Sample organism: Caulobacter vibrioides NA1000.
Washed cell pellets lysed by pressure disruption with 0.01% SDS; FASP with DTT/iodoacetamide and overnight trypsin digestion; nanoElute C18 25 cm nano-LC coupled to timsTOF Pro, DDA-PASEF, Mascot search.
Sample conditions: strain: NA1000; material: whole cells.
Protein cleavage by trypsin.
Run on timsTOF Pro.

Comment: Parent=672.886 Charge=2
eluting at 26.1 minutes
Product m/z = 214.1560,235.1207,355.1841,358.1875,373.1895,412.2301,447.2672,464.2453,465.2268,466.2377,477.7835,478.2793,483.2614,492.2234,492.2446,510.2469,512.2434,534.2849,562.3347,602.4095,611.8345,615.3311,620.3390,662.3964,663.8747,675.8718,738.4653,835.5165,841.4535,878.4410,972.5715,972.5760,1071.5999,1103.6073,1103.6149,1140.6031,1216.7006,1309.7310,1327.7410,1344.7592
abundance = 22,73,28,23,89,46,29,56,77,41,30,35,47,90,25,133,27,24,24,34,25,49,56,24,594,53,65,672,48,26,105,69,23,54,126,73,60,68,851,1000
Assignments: y6 at 738.4653 | y7 at 835.5165 | y8 at 972.5715 | y9 at 1103.6149 | y10 at 1216.7006 | b3 at 373.1895 | b4 at 510.2469 | y8-H2O++ at 477.7835 | y8-NH3++ at 478.2793 | b3-H2O at 355.1841 | b4-H2O at 492.2446 | a2 at 214.1560 | precursor-H2O++ at 663.8747 | precursor at 1344.7592 | internal PHTLI at 562.3347
Ranked matches: {"QLMHPHTLIVR": "confident, 99%"}
Modified residues: none | Calculated mass: 1343.7496 Da | Explained intensity: 60% | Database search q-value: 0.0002 | Precursor neutral mass: 1343.757 Da